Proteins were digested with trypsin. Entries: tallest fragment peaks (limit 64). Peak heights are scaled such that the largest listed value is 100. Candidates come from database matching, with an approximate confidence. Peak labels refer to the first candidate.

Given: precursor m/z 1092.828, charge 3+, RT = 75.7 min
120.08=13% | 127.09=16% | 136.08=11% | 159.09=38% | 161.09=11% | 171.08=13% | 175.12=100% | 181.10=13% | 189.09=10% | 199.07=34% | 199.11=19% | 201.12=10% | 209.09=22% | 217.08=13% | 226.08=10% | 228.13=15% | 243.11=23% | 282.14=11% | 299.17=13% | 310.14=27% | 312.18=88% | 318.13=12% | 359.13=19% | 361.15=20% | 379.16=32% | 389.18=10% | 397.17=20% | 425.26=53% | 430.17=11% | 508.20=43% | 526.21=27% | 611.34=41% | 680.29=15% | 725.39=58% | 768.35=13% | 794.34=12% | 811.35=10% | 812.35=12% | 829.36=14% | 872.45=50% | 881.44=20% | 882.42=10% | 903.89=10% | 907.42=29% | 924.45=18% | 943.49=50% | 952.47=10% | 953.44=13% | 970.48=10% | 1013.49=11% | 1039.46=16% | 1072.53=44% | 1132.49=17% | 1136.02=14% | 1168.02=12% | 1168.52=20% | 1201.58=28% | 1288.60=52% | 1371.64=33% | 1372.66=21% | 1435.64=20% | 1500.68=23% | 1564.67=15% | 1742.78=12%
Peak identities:
175.12: y1 +R
312.18: y2 +H
425.26: y3 +L
611.34: y4 +W
725.39: y5 +N
872.45: y6 +F
943.49: y7 +A
1072.53: y8 +E
1201.58: y9 +E
1288.60: y10 +S
1435.64: y11 +M[+15.9949]
1564.67: y12 +E
903.89: y14 2+ +NQ
953.44: y15 2+ +V
1039.46: y17 2+ +GD
1132.49: y18 2+ +W
1168.02: y19 2+ +A
829.36: b7
1013.49: b9 +IA
1371.64: b12 +WGD
1500.68: y12-CH4SO
1742.78: y14-CH4SO
1136.02: y19-CH4SO 2+
209.09: b2-H2O
310.14: b3-H2O
397.17: b4-H2O
526.21: b5-H2O
811.35: b7-H2O
812.35: b7-NH3
924.45: b8-H2O
199.11: a2
161.09: TS-CO internal
171.08: TS-H2O internal
189.09: TS internal
199.07: SE-H2O internal
217.08: SE internal
228.13: NI internal
243.11: NQ internal
299.17: NIA internal
318.13: TSE internal
359.13: WGD internal
430.17: AWGD internal
120.08: immonium F
159.09: immonium W
1168.52: y19 2+ iso1
Putative IDs:
  EPTSEK[+43.0058]NIAWGDVNQEM[+15.9949]SEEAFNWLHR | 0.85
Elemental formula: C141H206N40O49S; Theoretical neutral mass: 3275.4578 Da; Share of listed intensity explained: 79%; Cleavages seen: 18 of 26; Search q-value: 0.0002; Protein: phosphoenolpyruvate carboxykinase (ATP) (PTSG_03233, F2U4L5); Precursor neutral mass: 3275.462 Da